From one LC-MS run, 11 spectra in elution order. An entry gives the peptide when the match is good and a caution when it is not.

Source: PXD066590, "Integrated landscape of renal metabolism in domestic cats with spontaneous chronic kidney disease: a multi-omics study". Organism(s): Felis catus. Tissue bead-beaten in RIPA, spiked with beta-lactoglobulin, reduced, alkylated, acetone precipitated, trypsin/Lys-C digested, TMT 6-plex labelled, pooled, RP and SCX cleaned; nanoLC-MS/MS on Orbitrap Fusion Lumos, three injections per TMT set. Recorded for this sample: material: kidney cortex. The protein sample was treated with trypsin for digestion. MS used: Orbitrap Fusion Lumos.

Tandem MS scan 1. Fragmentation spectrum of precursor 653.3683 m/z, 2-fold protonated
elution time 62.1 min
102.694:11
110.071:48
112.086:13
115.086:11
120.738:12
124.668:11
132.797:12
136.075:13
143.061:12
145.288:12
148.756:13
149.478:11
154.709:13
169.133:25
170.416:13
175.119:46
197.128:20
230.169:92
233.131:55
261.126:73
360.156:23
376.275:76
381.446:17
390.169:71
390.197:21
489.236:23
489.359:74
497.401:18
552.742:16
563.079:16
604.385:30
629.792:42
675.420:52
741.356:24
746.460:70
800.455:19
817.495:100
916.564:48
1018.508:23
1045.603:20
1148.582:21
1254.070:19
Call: M(ox)LEVAAADIK(tmt) (very strong)
Molecular formula: C54[13C]4H101N12[15N]O18S | Calculated monoisotopic mass: 1304.7213 Da | Error: +0.6 ppm | Taxon: Felis catus
Identified fragments:
102.694:11 ?
110.071:48 ?
112.086:13 ?
115.086:11 ?
120.738:12 ?
124.668:11 ?
132.797:12 ?
136.075:13 ?
143.061:12 ?
145.288:12 ?
148.756:13 ?
149.478:11 ?
154.709:13 ?
169.133:25 ?
170.416:13 ?
175.119:46 ?
197.128:20 b2-CH4SO
230.169:92 intact tag
233.131:55 a2
261.126:73 b2
360.156:23 ?
376.275:76 y1
381.446:17 ?
390.169:71 b3
390.197:21 ?
489.236:23 b4
489.359:74 y2
497.401:18 ?
552.742:16 ?
563.079:16 ?
604.385:30 y3
629.792:42 ?
675.420:52 y4
741.356:24 ?
746.460:70 y5
800.455:19 ?
817.495:100 y6
916.564:48 y7
1018.508:23 ?
1045.603:20 y8
1148.582:21 ?
1254.070:19 ?

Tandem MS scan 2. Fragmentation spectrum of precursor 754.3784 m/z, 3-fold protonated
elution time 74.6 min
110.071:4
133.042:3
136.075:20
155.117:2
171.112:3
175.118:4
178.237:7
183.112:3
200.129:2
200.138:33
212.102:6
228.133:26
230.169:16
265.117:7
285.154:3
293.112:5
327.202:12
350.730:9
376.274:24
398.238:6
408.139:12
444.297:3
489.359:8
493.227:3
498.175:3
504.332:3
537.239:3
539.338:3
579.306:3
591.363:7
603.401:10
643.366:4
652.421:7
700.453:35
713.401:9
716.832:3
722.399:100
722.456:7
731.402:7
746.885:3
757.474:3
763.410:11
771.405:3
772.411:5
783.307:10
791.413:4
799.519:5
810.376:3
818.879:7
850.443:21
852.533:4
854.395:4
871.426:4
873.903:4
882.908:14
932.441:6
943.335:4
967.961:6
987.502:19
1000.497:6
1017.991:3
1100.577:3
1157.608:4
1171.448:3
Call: NIVAVGAGFC(cam)DGLHSGDNTK(tmt) (very strong)
Molecular formula: C93[13C]4H154N27[15N]O32S | Calculated monoisotopic mass: 2260.1109 Da | Error: +1.1 ppm | Taxon: Felis catus
Identified fragments:
110.071:4 immonium H
133.042:3 immonium C(cam)
136.075:20 ?
155.117:2 ?
171.112:3 ?
175.118:4 ?
178.237:7 ?
183.112:3 ?
200.129:2 ?
200.138:33 a2
212.102:6 ?
228.133:26 b2
230.169:16 intact tag
265.117:7 ?
285.154:3 internal VGAG
293.112:5 ?
327.202:12 b3
350.730:9 ?
376.274:24 y1
398.238:6 b4
408.139:12 ?
444.297:3 ?
489.359:8 ?
493.227:3 ?
498.175:3 ?
504.332:3 ?
537.239:3 ?
539.338:3 ?
579.306:3 y9++
591.363:7 y3
603.401:10 ?
643.366:4 ?
652.421:7 ?
700.453:35 ?
713.401:9 ?
716.832:3 y11++
722.399:100 ?
722.456:7 ?
731.402:7 ?
746.885:3 ?
757.474:3 ?
763.410:11 y5
771.405:3 ?
772.411:5 ?
783.307:10 ?
791.413:4 ?
799.519:5 ?
810.376:3 ?
818.879:7 y13++
850.443:21 y6
852.533:4 ?
854.395:4 y14++
871.426:4 ?
873.903:4 y15-H2O++
882.908:14 y15++
932.441:6 y16++
943.335:4 ?
967.961:6 y17++
987.502:19 y7
1000.497:6 ?
1017.991:3 ?
1100.577:3 y8
1157.608:4 y9
1171.448:3 ?

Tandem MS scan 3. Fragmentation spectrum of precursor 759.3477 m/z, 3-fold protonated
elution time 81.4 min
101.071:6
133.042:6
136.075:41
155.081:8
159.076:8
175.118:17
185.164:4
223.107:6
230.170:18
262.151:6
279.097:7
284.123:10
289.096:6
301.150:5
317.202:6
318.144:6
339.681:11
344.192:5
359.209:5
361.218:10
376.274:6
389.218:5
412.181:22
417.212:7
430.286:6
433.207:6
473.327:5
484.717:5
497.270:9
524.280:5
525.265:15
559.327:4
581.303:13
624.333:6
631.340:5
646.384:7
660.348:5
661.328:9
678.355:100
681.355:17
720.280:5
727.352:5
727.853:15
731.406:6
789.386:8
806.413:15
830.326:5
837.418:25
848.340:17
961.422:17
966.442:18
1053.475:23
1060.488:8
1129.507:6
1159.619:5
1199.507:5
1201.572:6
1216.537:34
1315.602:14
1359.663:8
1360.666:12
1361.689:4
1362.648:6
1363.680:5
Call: ASYDPGEQIVYSC(cam)QPGYVSR (very strong)
Molecular formula: C99H146N26O34S | Calculated monoisotopic mass: 2275.0215 Da | Error: -0.1 ppm | Taxon: Felis catus
Identified fragments:
101.071:6 immonium Q
133.042:6 immonium C(cam)
136.075:41 immonium Y
155.081:8 internal PG
159.076:8 b2
175.118:17 y1
185.164:4 ?
223.107:6 ?
230.170:18 ?
262.151:6 y2
279.097:7 internal YD
284.123:10 internal PGE
289.096:6 internal C(cam)Q
301.150:5 ?
317.202:6 ?
318.144:6 internal PGY
339.681:11 y6++
344.192:5 y3-NH3
359.209:5 ?
361.218:10 y3
376.274:6 ?
389.218:5 ?
412.181:22 internal PGEQ
417.212:7 internal PGYV
430.286:6 ?
433.207:6 ?
473.327:5 ?
484.717:5 ?
497.270:9 ?
524.280:5 y4
525.265:15 internal PGEQI
559.327:4 ?
581.303:13 y5
624.333:6 internal PGEQIV
631.340:5 ?
646.384:7 ?
660.348:5 y6-H2O
661.328:9 y6-NH3
678.355:100 y6
681.355:17 ?
720.280:5 b7
727.352:5 ?
727.853:15 ?
731.406:6 ?
789.386:8 y7-NH3
806.413:15 y7
830.326:5 b8-H2O
837.418:25 ?
848.340:17 b8
961.422:17 b9
966.442:18 y8
1053.475:23 y9
1060.488:8 b10
1129.507:6 ?
1159.619:5 ?
1199.507:5 y10-NH3
1201.572:6 ?
1216.537:34 y10
1315.602:14 y11
1359.663:8 ?
1360.666:12 ?
1361.689:4 ?
1362.648:6 ?
1363.680:5 ?

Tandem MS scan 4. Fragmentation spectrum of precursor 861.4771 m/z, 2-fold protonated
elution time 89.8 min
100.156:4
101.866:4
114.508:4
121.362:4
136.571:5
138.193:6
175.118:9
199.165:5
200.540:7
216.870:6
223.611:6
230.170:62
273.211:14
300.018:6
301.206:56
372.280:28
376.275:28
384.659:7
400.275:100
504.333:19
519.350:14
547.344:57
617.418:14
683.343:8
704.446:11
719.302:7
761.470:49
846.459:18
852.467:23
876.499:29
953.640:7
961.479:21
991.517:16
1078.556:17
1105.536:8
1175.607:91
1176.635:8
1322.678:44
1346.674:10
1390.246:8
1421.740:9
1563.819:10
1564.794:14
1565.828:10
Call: (tmt)-AVFPSDDGSLQK(tmt) (very strong)
Molecular formula: C71[13C]8H126N16[15N]2O24 | Calculated monoisotopic mass: 1720.9401 Da | Error: -0.3 ppm | Taxon: Felis catus | Peptide ends: one end was not made by the enzyme
Identified fragments:
100.156:4 ?
101.866:4 ?
114.508:4 ?
121.362:4 ?
136.571:5 ?
138.193:6 ?
175.118:9 ?
199.165:5 ?
200.540:7 ?
216.870:6 ?
223.611:6 ?
230.170:62 intact tag
273.211:14 a1
300.018:6 ?
301.206:56 b1
372.280:28 a2
376.275:28 y1
384.659:7 ?
400.275:100 b2
504.333:19 y2
519.350:14 a3
547.344:57 b3
617.418:14 y3
683.343:8 ?
704.446:11 y4
719.302:7 ?
761.470:49 y5
846.459:18 b6
852.467:23 parent-H2O++
876.499:29 y6
953.640:7 ?
961.479:21 b7
991.517:16 y7
1078.556:17 y8
1105.536:8 b9
1175.607:91 y9
1176.635:8 ?
1322.678:44 y10
1346.674:10 b11
1390.246:8 ?
1421.740:9 y11
1563.819:10 ?
1564.794:14 ?
1565.828:10 ?

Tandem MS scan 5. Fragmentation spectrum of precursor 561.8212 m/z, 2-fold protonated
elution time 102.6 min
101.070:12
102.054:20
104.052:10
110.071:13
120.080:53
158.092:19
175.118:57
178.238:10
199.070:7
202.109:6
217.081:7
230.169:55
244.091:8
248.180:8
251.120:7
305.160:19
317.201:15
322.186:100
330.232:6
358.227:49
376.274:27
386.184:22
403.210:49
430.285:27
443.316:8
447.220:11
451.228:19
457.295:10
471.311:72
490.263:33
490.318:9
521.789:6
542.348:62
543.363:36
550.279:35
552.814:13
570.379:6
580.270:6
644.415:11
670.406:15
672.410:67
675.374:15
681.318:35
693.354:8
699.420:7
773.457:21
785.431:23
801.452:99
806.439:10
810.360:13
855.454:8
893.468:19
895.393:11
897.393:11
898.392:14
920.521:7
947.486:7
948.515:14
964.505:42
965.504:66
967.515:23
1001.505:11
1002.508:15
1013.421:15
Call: (tmt)-SLLEEFR (very strong)
Molecular formula: C48[13C]4H84N11[15N]O15 | Calculated monoisotopic mass: 1121.6284 Da | Error: -0.5 ppm | Taxon: Felis catus | Peptide ends: one end was not made by the enzyme
Identified fragments:
101.070:12 ?
102.054:20 immonium E
104.052:10 ?
110.071:13 ?
120.080:53 immonium F
158.092:19 y1-NH3
175.118:57 y1
178.238:10 ?
199.070:7 ?
202.109:6 ?
217.081:7 ?
230.169:55 intact tag
244.091:8 ?
248.180:8 ?
251.120:7 ?
305.160:19 y2-NH3
317.201:15 b1
322.186:100 y2
330.232:6 ?
358.227:49 ?
376.274:27 ?
386.184:22 ?
403.210:49 ?
430.285:27 b2
443.316:8 ?
447.220:11 ?
451.228:19 y3
457.295:10 ?
471.311:72 ?
490.263:33 ?
490.318:9 ?
521.789:6 ?
542.348:62 ?
543.363:36 b3
550.279:35 ?
552.814:13 parent-H2O++
570.379:6 ?
580.270:6 y4
644.415:11 a4
670.406:15 ?
672.410:67 b4
675.374:15 ?
681.318:35 ?
693.354:8 y5
699.420:7 ?
773.457:21 a5
785.431:23 ?
801.452:99 b5
806.439:10 y6
810.360:13 ?
855.454:8 ?
893.468:19 ?
895.393:11 ?
897.393:11 ?
898.392:14 ?
920.521:7 a6
947.486:7 ?
948.515:14 b6
964.505:42 ?
965.504:66 ?
967.515:23 ?
1001.505:11 ?
1002.508:15 ?
1013.421:15 ?

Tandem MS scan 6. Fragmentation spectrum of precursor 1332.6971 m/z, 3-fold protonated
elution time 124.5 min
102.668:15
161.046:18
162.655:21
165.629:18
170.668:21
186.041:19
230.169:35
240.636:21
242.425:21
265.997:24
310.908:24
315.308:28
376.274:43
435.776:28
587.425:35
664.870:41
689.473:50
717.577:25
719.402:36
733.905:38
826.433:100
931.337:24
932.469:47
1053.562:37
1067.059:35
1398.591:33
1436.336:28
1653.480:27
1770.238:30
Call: (tmt)-K(tmt)APDAGGC(cam)LHADPDLGVLC(cam)PTGC(cam)QLQDTLVK(tmt) picked at isotope +2 (moderate) or (tmt)-K(tmt)APDAGGC(cam)LHADPDLGVLC(cam)PTGC(cam)Q(deam)LQDTLVK(tmt) picked at isotope +1 (very weak) or (tmt)-K(tmt)APDAGGC(cam)LHADPDLGVLC(cam)PTGC(cam)QLQ(deam)DTLVK(tmt) picked at isotope +1 (very weak)
Taxon: Felis catus
Identified fragments for the first candidate:
102.668:15 ?
161.046:18 ?
162.655:21 ?
165.629:18 ?
170.668:21 ?
186.041:19 ?
230.169:35 intact tag
240.636:21 ?
242.425:21 ?
265.997:24 ?
310.908:24 ?
315.308:28 ?
376.274:43 y1
435.776:28 b4++
587.425:35 b1
664.870:41 b9++
689.473:50 y4
717.577:25 ?
719.402:36 ?
733.905:38 ?
826.433:100 b12++
931.337:24 ?
932.469:47 b14++
1053.562:37 ?
1067.059:35 b17++
1398.591:33 ?
1436.336:28 ?
1653.480:27 ?
1770.238:30 ?

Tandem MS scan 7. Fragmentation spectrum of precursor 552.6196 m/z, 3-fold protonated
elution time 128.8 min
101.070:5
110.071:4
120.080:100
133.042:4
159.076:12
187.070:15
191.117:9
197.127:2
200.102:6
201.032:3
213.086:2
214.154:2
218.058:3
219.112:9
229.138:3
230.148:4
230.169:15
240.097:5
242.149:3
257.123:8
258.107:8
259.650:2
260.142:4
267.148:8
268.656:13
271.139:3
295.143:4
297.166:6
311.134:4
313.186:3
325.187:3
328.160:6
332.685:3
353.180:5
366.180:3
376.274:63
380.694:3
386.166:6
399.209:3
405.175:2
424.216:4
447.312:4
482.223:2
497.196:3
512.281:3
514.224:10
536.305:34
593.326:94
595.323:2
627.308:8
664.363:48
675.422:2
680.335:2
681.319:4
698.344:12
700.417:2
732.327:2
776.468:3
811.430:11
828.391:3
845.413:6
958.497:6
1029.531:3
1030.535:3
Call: DAAQQIAFFAGC(cam)K(tmt) (very strong)
Molecular formula: C71[13C]4H115N18[15N]O21S | Calculated monoisotopic mass: 1654.8340 Da | Error: +1.8 ppm
Identified fragments:
101.070:5 immonium Q
110.071:4 ?
120.080:100 immonium F
133.042:4 immonium C(cam)
159.076:12 a2
187.070:15 b2
191.117:9 internal AF-CO
197.127:2 ?
200.102:6 internal AQ
201.032:3 ?
213.086:2 ?
214.154:2 internal QI-CO
218.058:3 internal GC(cam)
219.112:9 internal AF
229.138:3 ?
230.148:4 ?
230.169:15 intact tag
240.097:5 b3-H2O
242.149:3 internal QI
257.123:8 internal QQ
258.107:8 b3
259.650:2 ?
260.142:4 y2-NH3++
267.148:8 internal FF-CO
268.656:13 y2++
271.139:3 internal AAQ
295.143:4 internal FF
297.166:6 y3++
311.134:4 ?
313.186:3 internal QIA
325.187:3 ?
328.160:6 internal AQQ
332.685:3 y4++
353.180:5 ?
366.180:3 internal AFF
376.274:63 y1
380.694:3 ?
386.166:6 b4
399.209:3 ?
405.175:2 ?
424.216:4 ?
447.312:4 ?
482.223:2 ?
497.196:3 b5-NH3
512.281:3 ?
514.224:10 b5
536.305:34 y2
593.326:94 y3
595.323:2 ?
627.308:8 b6
664.363:48 y4
675.422:2 ?
680.335:2 b7-H2O
681.319:4 b7-NH3
698.344:12 b7
700.417:2 ?
732.327:2 ?
776.468:3 ?
811.430:11 y5
828.391:3 b8-NH3
845.413:6 b8
958.497:6 y6
1029.531:3 y7
1030.535:3 y7 isotope

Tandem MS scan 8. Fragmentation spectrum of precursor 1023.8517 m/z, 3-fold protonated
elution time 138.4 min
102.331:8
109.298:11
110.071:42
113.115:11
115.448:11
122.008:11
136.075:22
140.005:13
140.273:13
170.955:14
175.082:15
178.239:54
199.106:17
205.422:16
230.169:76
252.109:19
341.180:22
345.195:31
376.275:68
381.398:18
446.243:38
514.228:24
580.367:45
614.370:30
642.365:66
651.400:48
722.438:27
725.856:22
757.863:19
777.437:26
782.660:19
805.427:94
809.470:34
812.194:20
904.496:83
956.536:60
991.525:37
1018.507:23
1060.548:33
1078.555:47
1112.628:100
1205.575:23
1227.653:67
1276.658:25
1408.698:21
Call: (tmt)-DTPVYVSSPTWENHN(deam)GVFSAAGFK(tmt) (strong)
Molecular formula: C135[13C]8H207N31[15N]2O42 | Calculated monoisotopic mass: 3068.5285 Da | Error: +1.5 ppm | Taxon: Felis catus
Identified fragments:
102.331:8 ?
109.298:11 ?
110.071:42 immonium H
113.115:11 ?
115.448:11 ?
122.008:11 ?
136.075:22 immonium Y
140.005:13 ?
140.273:13 ?
170.955:14 ?
175.082:15 ?
178.239:54 ?
199.106:17 internal TP
205.422:16 ?
230.169:76 intact tag
252.109:19 internal NH
341.180:22 ?
345.195:31 b1
376.275:68 y1
381.398:18 ?
446.243:38 b2
514.228:24 internal PTWE
580.367:45 y3
614.370:30 a4
642.365:66 b4
651.400:48 y4
722.438:27 y5
725.856:22 ?
757.863:19 ?
777.437:26 a5
782.660:19 ?
805.427:94 b5
809.470:34 y6
812.194:20 ?
904.496:83 b6
956.536:60 y7
991.525:37 b7
1018.507:23 ?
1060.548:33 b8-H2O
1078.555:47 b8
1112.628:100 y9
1205.575:23 y20-H2O++
1227.653:67 y10
1276.658:25 b10
1408.698:21 ?

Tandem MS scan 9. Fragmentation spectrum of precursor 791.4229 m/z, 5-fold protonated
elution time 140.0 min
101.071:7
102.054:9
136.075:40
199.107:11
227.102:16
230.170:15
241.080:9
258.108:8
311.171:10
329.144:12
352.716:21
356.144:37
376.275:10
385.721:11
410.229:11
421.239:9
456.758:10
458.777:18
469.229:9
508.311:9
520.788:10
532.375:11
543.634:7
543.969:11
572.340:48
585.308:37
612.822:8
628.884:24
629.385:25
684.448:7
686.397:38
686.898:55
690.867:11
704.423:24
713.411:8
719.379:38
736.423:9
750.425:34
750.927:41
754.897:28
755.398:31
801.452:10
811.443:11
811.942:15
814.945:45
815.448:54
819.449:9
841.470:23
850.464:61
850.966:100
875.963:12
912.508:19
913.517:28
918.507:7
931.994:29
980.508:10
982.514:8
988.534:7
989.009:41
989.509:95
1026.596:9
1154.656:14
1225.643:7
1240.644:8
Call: (tmt)-K(tmt)DVDVQIDQEAYLPEEIAGGVEIYN(deam)GDRK(tmt) picked at isotope +1 (strong)
Molecular formula: C166[13C]12H282N39[15N]3O58 | Calculated monoisotopic mass: 3951.0722 Da | Taxon: Felis catus
Identified fragments:
101.071:7 immonium Q
102.054:9 immonium E
136.075:40 immonium Y
199.107:11 internal PE-CO
227.102:16 internal PE
230.170:15 intact tag
241.080:9 ?
258.108:8 internal QE
311.171:10 ?
329.144:12 internal QEA
352.716:21 y4++
356.144:37 internal PEE
376.275:10 y1
385.721:11 ?
410.229:11 y5++
421.239:9 ?
456.758:10 ?
458.777:18 b4++
469.229:9 internal LPEE
508.311:9 b5++
520.788:10 ?
532.375:11 y2
543.634:7 ?
543.969:11 ?
572.340:48 b6++
585.308:37 ?
612.822:8 y8++
628.884:24 b7++
629.385:25 y3-H2O
684.448:7 b2-H2O
686.397:38 b8++
686.898:55 b8++ isotope
690.867:11 y10++
704.423:24 y4
713.411:8 ?
719.379:38 y11++
736.423:9 ?
750.425:34 b9++
750.927:41 b9++ isotope
754.897:28 y12++
755.398:31 y12++ isotope
801.452:10 ?
811.443:11 y13++
811.942:15 y13++ isotope
814.945:45 b10++
815.448:54 b10++ isotope
819.449:9 y5
841.470:23 ?
850.464:61 b11++
850.966:100 b11++ isotope
875.963:12 y14++
912.508:19 ?
913.517:28 ?
918.507:7 ?
931.994:29 b12++
980.508:10 ?
982.514:8 y6
988.534:7 b13++
989.009:41 y16++
989.509:95 y16++ isotope
1026.596:9 ?
1154.656:14 ?
1225.643:7 ?
1240.644:8 ?

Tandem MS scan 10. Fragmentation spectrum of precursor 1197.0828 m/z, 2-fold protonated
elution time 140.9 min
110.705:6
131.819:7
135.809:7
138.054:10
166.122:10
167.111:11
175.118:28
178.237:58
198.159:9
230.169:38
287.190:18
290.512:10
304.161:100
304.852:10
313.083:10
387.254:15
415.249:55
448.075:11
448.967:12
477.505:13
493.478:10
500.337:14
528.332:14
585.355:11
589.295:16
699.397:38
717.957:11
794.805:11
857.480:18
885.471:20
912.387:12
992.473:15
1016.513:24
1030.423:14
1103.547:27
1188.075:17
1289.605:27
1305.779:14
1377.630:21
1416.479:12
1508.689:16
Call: (tmt)-GQLGNWMSPAEFQQAVDER picked at isotope +1 (very strong)
Molecular formula: C101[13C]4H159N28[15N]O33S | Calculated monoisotopic mass: 2391.1480 Da | Taxon: Felis catus
Identified fragments:
110.705:6 ?
131.819:7 ?
135.809:7 ?
138.054:10 ?
166.122:10 ?
167.111:11 ?
175.118:28 y1
178.237:58 ?
198.159:9 ?
230.169:38 intact tag
287.190:18 b1
290.512:10 ?
304.161:100 y2
304.852:10 ?
313.083:10 ?
387.254:15 a2
415.249:55 b2
448.075:11 ?
448.967:12 ?
477.505:13 ?
493.478:10 ?
500.337:14 a3
528.332:14 b3
585.355:11 b4
589.295:16 y5
699.397:38 b5
717.957:11 ?
794.805:11 ?
857.480:18 a6
885.471:20 b6
912.387:12 ?
992.473:15 y8
1016.513:24 b7
1030.423:14 ?
1103.547:27 b8
1188.075:17 parent-NH3++
1289.605:27 y11
1305.779:14 ?
1377.630:21 ?
1416.479:12 ?
1508.689:16 ?

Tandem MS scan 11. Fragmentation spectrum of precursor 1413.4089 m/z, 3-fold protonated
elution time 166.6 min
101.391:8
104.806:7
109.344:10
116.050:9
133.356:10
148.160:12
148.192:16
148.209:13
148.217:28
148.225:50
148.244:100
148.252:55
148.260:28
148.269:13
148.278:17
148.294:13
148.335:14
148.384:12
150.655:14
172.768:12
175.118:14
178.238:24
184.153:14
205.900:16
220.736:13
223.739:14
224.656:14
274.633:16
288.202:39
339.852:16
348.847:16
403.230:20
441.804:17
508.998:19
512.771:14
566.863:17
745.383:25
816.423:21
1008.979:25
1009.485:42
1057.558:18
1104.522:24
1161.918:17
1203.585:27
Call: (tmt)-ELQNMGSDVSLEVVDNGLLALQGPTAAQVLQAGVADDLR picked at isotope +2 (weak)
Identified fragments:
101.391:8 ?
104.806:7 ?
109.344:10 ?
116.050:9 ?
133.356:10 ?
148.160:12 ?
148.192:16 ?
148.209:13 ?
148.217:28 ?
148.225:50 ?
148.244:100 ?
148.252:55 ?
148.260:28 ?
148.269:13 ?
148.278:17 ?
148.294:13 ?
148.335:14 ?
148.384:12 ?
150.655:14 ?
172.768:12 ?
175.118:14 y1
178.238:24 ?
184.153:14 ?
205.900:16 ?
220.736:13 ?
223.739:14 ?
224.656:14 ?
274.633:16 ?
288.202:39 y2
339.852:16 ?
348.847:16 ?
403.230:20 y3
441.804:17 ?
508.998:19 ?
512.771:14 ?
566.863:17 ?
745.383:25 y7
816.423:21 y8
1008.979:25 ?
1009.485:42 ?
1057.558:18 y10
1104.522:24 b8
1161.918:17 ?
1203.585:27 b9